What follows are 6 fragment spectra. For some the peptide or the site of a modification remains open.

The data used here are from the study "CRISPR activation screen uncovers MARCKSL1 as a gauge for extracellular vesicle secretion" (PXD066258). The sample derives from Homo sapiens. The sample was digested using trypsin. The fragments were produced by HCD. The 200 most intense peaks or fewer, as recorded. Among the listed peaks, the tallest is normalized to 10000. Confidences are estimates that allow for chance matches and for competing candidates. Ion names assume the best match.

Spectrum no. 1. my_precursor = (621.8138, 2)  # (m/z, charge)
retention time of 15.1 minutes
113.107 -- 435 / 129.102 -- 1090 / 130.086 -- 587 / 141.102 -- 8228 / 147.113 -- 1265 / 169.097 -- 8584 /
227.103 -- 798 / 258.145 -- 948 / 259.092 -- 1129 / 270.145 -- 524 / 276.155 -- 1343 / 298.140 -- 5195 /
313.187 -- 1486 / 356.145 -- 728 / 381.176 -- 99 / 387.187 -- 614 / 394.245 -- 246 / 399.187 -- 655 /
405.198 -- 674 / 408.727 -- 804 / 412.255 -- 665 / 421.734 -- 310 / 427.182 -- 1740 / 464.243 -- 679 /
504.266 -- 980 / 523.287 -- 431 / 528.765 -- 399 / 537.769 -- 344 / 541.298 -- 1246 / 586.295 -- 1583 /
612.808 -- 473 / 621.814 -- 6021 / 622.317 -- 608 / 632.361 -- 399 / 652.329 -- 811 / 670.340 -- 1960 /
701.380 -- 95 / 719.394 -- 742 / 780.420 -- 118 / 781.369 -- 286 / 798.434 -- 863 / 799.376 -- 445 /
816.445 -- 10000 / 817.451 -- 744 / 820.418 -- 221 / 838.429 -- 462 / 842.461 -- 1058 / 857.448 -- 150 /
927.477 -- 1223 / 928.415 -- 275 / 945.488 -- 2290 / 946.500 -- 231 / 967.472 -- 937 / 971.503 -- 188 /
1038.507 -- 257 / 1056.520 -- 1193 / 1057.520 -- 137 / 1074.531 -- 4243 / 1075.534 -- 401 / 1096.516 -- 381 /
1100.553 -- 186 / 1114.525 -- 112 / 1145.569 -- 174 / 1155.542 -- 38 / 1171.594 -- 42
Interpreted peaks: 816.45 y7, 169.10 b2, 141.10 a2, 621.81 prec^2, 298.14 b3, 1074.53 y9, 945.49 y8, 670.34 int PSKVEE, 427.18 b4, 313.19 int PSK, 276.16 y2, 147.11 y1, 541.30 int PSKVE, 927.48 y8-H2O, 1056.52 y9-H2O, 259.09 int EE, 129.10 y1-H2O, 504.27 y4, 258.15 y2-H2O, 967.47 b9, 798.43 y7-H2O, 408.73 y7^2, 227.10 int EP, 817.45 y7 isotope, 719.39 y6, 356.15 int EEP, 464.24 y8-H2O^2, 405.20 y3, 412.26 int PSKV, 399.19 a4, 387.19 y3-H2O, 622.32 prec^2 isotope, 130.09 y1-NH3, 270.15 a3, 612.81 prec-H2O^2, 838.43 b8, 1075.53 y9 isotope, 632.36 y5, 528.77 y9-H2O^2, 1096.52 b10, 537.77 y9^2, 946.50 y8 isotope, 820.42 b8-H2O, 1145.57 y10, 1057.52 y9-H2O isotope, 701.38 y6-H2O
Assignment: [+26.0157]-AAEEPSKVEEK
Confidence in the match: 70%
Alternatives: none found

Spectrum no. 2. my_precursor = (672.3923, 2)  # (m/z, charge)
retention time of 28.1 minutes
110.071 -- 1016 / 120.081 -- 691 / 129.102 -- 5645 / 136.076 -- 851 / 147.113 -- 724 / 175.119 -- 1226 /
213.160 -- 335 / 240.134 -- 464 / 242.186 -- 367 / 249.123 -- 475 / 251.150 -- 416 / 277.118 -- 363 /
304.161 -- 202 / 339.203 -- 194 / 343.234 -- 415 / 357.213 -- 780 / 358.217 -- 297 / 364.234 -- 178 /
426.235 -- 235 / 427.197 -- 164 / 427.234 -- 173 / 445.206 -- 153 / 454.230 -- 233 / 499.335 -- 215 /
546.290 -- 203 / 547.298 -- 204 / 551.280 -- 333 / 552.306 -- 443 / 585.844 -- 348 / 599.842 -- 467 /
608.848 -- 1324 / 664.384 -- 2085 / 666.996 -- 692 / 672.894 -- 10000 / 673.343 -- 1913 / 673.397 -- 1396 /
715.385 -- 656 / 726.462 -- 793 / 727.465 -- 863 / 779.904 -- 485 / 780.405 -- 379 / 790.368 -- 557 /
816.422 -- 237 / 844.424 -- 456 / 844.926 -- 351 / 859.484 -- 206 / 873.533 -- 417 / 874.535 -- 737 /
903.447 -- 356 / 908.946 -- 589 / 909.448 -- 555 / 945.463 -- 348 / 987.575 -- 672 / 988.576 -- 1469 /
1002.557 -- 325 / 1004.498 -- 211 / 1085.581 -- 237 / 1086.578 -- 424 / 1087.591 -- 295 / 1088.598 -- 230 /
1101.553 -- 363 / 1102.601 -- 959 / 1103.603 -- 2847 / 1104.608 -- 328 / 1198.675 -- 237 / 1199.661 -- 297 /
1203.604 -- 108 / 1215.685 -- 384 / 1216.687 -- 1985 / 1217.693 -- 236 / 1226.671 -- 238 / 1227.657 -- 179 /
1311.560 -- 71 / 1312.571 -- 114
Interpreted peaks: 129.10 y1-H2O, 1102.60 y9, 726.46 y6, 357.21 b3, 147.11 y1, 120.08 F immonium, 987.58 y8, 873.53 y7, 343.23 y3, 1215.69 y10, 242.19 b2, 358.22 b3 isotope, 1085.58 y9-NH3, 454.23 b4-NH3, 499.34 y4, 339.20 b3-H2O
Assignment: KLDNFINRPVK
Confidence in the match: 99%
Alternatives: none found
Modifications: none
Error: -1.5 ppm
Bonds covered: 8 of 10
Peptide ends: one end was not made by the enzyme

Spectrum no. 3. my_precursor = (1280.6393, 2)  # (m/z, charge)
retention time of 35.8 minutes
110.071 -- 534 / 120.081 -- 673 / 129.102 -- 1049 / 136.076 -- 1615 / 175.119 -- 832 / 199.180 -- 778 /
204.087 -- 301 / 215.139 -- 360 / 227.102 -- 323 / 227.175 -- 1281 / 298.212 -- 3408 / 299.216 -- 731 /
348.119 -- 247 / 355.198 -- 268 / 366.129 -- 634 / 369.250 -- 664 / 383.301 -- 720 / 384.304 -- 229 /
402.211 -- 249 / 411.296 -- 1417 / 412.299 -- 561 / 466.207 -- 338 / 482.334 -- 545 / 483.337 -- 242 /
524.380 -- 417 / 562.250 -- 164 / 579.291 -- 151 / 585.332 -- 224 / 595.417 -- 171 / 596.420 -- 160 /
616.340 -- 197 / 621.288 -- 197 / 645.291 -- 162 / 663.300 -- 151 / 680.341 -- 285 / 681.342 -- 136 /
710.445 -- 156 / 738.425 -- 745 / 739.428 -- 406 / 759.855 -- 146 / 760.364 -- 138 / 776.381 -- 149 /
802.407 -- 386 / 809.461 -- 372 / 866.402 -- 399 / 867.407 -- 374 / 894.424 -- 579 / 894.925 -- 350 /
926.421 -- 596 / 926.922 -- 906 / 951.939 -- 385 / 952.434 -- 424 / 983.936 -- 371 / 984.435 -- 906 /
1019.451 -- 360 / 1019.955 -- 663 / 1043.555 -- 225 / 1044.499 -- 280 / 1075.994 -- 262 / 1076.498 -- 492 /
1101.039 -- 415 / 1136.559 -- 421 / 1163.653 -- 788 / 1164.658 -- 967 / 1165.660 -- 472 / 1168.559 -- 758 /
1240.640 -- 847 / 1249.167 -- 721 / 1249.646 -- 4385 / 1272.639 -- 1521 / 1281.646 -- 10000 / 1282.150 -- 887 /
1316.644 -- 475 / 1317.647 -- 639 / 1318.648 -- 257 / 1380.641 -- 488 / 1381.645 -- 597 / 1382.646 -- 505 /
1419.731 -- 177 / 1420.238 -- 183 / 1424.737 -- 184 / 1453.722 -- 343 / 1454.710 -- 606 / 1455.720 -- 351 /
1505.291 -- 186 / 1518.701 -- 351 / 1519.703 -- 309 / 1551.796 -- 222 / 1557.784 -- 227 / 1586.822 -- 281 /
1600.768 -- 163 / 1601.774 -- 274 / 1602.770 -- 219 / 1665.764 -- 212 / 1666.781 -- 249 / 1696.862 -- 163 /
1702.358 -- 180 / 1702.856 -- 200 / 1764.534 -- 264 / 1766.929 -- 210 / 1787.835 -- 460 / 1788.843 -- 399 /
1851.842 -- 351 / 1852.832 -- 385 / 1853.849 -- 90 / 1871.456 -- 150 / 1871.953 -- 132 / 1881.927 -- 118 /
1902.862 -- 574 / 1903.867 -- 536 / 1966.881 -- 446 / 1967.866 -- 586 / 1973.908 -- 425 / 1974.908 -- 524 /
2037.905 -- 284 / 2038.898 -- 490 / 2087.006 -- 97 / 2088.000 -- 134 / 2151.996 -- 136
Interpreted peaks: 1249.65 b12-NH3, 298.21 b3, 411.30 b4, 227.18 b2, 926.92 y17^2 isotope, 175.12 y1, 199.18 a2, 299.22 b3 isotope, 383.30 a4, 120.08 F immonium, 369.25 int ALLA, 926.42 y17^2, 412.30 b4 isotope, 110.07 H immonium, 524.38 b5, 866.40 y8, 802.41 y8-CH4SO, 867.41 y8 isotope, 466.21 y4, 680.34 y6, 1666.78 y15 isotope, 402.21 y4-CH4SO, 384.30 a4 isotope, 1665.76 y15, 616.34 y6-CH4SO, 595.42 b6, 579.29 y5, 681.34 y6 isotope
Assignment: LIALLANGEFHSGEQ[+0.9840]LGETLGM[+15.9949]SR
Confidence in the match: 40%
Alternatives: LIALLAN[+0.9840]GEFHSGEQLGETLGM[+15.9949]SR (20%)
The fragments leave the site open.

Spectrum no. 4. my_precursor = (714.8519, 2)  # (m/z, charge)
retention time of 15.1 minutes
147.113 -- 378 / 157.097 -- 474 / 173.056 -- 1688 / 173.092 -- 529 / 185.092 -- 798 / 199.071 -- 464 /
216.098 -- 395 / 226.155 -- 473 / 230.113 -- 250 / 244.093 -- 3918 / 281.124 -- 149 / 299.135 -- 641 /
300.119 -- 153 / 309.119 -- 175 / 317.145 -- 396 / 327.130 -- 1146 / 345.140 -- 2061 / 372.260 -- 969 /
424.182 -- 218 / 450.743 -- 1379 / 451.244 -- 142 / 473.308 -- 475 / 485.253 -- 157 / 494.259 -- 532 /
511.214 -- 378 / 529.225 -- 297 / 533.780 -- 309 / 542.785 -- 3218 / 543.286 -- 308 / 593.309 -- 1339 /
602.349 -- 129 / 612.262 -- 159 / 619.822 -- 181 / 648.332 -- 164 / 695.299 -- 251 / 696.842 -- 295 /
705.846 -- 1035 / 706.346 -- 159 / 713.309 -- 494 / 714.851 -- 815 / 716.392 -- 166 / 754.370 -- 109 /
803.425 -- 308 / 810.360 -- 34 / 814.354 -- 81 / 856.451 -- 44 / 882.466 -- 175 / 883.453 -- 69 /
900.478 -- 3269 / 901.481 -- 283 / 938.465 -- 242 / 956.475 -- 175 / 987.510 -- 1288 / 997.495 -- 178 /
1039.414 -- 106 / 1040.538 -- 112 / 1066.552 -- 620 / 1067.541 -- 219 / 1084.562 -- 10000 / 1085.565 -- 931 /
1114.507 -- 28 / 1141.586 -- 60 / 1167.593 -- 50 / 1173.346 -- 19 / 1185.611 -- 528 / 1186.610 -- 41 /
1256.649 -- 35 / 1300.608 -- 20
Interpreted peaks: 1084.56 y10, 244.09 b3, 900.48 y8, 542.79 y10^2, 345.14 b4, 173.06 b2, 450.74 y8^2, 593.31 y11^2, 987.51 y9, 327.13 b4-H2O, 705.85 prec-H2O^2, 372.26 y3, 1085.57 y10 isotope, 714.85 prec^2, 185.09 int PS, 299.14 int PSN, 1066.55 y10-H2O, 494.26 y9^2, 173.09 int AT, 1185.61 y11, 473.31 y4, 157.10 int PS-CO, 226.16 int PK, 317.15 a4, 216.10 a3, 511.21 b6-H2O, 147.11 y1, 533.78 y10-H2O^2, 803.43 y7, 543.29 y10^2 isotope, 529.23 b6, 901.48 y8 isotope, 695.30 b8-H2O, 230.11 int GAT, 1067.54 y10-NH3, 424.18 b5-H2O, 619.82 y12-H2O^2, 882.47 y8-H2O, 648.33 y13-H2O^2, 612.26 int PSPSNE, 706.35 prec-H2O^2 isotope, 485.25 y9-H2O^2, 281.12 int PSN-H2O, 451.24 y8^2 isotope, 602.35 y5, 883.45 y8-NH3, 1167.59 y11-H2O, 1186.61 y11 isotope, 1256.65 y12
Assignment: DGATPSPSNETPKK
Confidence in the match: 99%
Alternatives: none found
Modifications: none
Error: +0.0 ppm
Bonds covered: 10 of 13
Peptide ends: one end was not made by the enzyme

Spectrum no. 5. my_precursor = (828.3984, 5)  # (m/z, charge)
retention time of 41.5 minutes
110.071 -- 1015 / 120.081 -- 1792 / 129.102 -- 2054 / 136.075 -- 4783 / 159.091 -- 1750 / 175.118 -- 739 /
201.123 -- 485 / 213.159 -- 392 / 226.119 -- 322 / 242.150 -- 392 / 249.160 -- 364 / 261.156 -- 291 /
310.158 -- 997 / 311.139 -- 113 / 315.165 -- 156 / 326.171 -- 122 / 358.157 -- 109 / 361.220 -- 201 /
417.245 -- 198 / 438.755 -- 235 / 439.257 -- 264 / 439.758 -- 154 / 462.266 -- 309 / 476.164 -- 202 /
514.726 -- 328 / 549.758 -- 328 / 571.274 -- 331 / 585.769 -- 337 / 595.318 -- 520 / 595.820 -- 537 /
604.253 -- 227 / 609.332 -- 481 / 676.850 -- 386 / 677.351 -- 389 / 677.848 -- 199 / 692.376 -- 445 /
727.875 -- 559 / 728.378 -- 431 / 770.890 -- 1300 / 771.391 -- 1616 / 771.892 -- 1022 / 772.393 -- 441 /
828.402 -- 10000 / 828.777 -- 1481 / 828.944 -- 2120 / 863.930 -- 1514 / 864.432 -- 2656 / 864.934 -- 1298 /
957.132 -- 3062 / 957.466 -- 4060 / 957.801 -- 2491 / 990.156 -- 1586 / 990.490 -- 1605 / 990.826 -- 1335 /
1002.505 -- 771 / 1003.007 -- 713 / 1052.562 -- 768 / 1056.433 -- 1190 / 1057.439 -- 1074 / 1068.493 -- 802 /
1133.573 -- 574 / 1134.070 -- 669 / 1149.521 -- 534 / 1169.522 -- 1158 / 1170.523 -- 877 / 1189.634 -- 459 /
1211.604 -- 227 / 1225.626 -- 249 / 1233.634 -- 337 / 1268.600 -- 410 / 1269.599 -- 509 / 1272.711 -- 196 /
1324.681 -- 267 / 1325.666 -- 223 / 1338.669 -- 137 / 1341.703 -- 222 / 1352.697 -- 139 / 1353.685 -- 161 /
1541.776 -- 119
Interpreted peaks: 136.08 Y immonium, 864.43 y14^2 isotope, 120.08 F immonium, 159.09 W immonium, 771.39 y13^2 isotope, 863.93 y14^2, 770.89 y13^2, 864.93 y14^2 2nd isotope, 1056.43 b9, 1169.52 b10, 1057.44 b9 isotope, 771.89 y13^2 2nd isotope, 110.07 H immonium, 1170.52 b10 isotope, 1052.56 y9, 175.12 y1, 595.82 y10^2 isotope, 595.32 y10^2, 1269.60 b11 isotope, 201.12 int LS, 609.33 y5, 1189.63 y10, 772.39 y13^2 3rd isotope, 1268.60 b11, 213.16 int LV, 677.35 y11^2 isotope, 676.85 y11^2, 462.27 y4, 361.22 y3, 677.85 y11^2 2nd isotope, 1352.70 y11
Assignment: ASFSHDFTYLVSGSEDKYVYIWSTYHDLSKFTSVR isolated at M+2
Confidence in the match: 90%
Alternatives: none found
Modifications: none
Bonds covered: 12 of 34

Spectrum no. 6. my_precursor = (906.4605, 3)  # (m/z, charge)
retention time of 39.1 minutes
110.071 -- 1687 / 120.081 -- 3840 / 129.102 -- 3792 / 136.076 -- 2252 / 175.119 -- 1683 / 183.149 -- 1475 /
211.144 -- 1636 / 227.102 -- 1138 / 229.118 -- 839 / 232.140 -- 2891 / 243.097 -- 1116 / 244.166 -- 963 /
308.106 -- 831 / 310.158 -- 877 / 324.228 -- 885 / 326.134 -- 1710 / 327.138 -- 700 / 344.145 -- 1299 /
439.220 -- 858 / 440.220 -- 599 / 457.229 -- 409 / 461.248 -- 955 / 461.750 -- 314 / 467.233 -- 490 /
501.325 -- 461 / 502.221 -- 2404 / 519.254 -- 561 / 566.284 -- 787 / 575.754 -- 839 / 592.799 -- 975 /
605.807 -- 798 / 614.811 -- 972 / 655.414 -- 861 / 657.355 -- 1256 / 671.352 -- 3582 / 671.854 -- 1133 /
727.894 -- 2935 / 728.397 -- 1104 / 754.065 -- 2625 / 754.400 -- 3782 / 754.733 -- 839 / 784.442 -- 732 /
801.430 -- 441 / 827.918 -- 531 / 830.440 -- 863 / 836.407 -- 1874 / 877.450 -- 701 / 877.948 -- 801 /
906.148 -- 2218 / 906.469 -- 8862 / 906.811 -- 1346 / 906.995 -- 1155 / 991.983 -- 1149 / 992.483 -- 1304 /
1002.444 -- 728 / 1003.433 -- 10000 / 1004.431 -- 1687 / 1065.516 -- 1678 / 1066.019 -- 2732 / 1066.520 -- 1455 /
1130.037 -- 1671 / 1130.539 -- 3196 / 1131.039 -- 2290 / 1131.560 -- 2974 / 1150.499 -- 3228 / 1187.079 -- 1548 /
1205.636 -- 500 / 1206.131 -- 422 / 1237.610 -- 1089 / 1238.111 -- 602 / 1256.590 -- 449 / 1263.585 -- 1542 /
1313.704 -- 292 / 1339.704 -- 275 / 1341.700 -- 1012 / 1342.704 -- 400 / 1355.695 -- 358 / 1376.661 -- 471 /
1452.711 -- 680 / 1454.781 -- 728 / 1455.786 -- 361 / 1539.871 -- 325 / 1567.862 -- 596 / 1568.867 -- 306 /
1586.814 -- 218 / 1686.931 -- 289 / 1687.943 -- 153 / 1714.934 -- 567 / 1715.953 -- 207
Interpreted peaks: 1003.43 y9, 120.08 F immonium, 671.35 b12^2, 1150.50 y10, 1131.56 b10, 727.89 b13^2, 232.14 y2, 502.22 y9^2, 836.41 b7, 1004.43 y9 isotope, 175.12 y1, 211.14 int LP, 1263.59 y11, 183.15 int LP-CO, 227.10 int PE, 671.85 b12^2 isotope, 728.40 b13^2 isotope, 1341.70 b12, 614.81 b11^2, 324.23 int PLL, 575.75 y10^2, 308.11 b2, 605.81 b11-H2O^2, 566.28 b10^2, 784.44 b14^2, 1454.78 b13, 1567.86 b14, 1714.93 b15, 519.25 y5, 1205.64 y22^2, 467.23 b8^2, 1376.66 y12, 1206.13 y22^2 isotope, 1342.70 b12 isotope, 1455.79 b13 isotope, 1539.87 a14, 1568.87 b14 isotope, 1313.70 a12, 1686.93 a15, 1586.81 y14, 1687.94 a15 isotope
Assignment: FC[+57.0215]ASTRLPPTPLLLFPEEEATN[+0.9840]GR
Confidence in the match: 98%
Alternatives: none found
Modifications: carbamidomethylation on C2 and deamidation on N22
Error: +2.4 ppm
Bonds covered: 12 of 23